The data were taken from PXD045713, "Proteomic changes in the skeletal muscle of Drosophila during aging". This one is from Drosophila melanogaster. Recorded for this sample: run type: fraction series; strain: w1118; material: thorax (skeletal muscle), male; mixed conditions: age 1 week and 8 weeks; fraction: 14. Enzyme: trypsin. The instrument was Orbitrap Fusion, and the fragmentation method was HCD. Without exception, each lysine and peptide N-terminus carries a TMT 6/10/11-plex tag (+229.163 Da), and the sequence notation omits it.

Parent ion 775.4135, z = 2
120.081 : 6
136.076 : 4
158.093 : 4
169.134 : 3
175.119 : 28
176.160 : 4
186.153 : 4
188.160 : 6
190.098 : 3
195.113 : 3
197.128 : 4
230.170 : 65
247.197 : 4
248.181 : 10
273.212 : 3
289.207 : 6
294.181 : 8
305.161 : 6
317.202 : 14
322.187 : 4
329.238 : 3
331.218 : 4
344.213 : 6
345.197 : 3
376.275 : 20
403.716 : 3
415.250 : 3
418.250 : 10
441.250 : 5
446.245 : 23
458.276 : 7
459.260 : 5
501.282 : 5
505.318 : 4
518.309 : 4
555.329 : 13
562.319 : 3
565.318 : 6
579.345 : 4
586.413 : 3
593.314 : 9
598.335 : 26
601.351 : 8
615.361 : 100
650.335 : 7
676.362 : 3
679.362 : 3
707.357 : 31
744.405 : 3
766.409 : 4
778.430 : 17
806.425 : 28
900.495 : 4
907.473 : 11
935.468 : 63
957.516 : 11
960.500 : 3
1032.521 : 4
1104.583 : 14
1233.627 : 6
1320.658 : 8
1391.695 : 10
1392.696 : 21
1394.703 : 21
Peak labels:
175.12	y1 +R
322.19	y2 +F
518.31	y4 +PV
615.36	y5 +P
744.41	y6 +E
900.50	y8 +GV
957.52	y9 +G
1104.58	y10 +F
1233.63	y11 +E
317.20	b1 +S
446.25	b2 +E
593.31	b3 +F
650.34	b4 +G
707.36	b5 +G
806.43	b6 +V
935.47	b7 +E
1032.52	b8 +P
158.09	y1-NH3
305.16	y2-NH3
501.28	y4-NH3
598.34	y5-NH3
289.21	a1
418.25	a2
565.32	a3
679.36	a5
778.43	a6
907.47	a7
766.41	precursor-H2O++
169.13	int PV-CO
195.11	int PP
197.13	int PV
294.18	int PPV
441.25	int PPVF
120.08	imm F
230.17	whole tag
Putative IDs:
- SEFGGVEPPVFR	confident
Formula: C69[13C]4H109N16[15N]O20; Monoisotopic mass: 1548.8139 Da; Mass error: -1.0 ppm; Bond coverage: 10 of 11; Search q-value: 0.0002; From protein: Angiotensin-converting enzyme-related protein (Acer, Q9VLJ6); Position in protein: 482-493; Order not fixed by the main ion series: P9-V10